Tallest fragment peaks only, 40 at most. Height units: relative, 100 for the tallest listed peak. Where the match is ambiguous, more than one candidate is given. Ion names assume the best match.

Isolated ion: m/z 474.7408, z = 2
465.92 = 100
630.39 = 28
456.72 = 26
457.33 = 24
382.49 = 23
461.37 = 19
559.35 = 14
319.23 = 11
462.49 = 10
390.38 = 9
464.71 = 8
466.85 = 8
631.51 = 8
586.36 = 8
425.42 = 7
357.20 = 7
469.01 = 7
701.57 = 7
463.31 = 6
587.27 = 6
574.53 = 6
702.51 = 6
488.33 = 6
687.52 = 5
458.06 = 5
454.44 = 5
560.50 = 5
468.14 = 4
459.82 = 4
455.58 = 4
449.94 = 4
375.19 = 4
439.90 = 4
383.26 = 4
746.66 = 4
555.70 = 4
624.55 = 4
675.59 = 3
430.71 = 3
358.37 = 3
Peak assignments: 319.23: y3; 357.20: b4-18; 375.19: b4; 390.38: y4; 461.37: y5; 465.92: p-18^2; 488.33: b5; 559.35: b6; 560.50: b6+i; 630.39: b7; 631.51: b7+i; 687.52: b8
Assignment: [+42.0106]-SGSTLAAGSR
Conf.: 0.99
Mods: acetylation on the N-terminus
Monoisotopic mass: 947.4672 Da
Precursor error: -0.2 ppm
Explained intensity: 51%
Bonds covered: 5 of 9

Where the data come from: The sample under study is from Selaginella moellendorffii. Sample conditions: run type: fraction series; material: green tissue; extract: native protein extract, size exclusion chromatography; fraction: SEC fraction 12. Digestion of the proteins employed trypsin. Acquired on Orbitrap Fusion Lumos. Expect fragment mass errors of up to 0.5 m/z.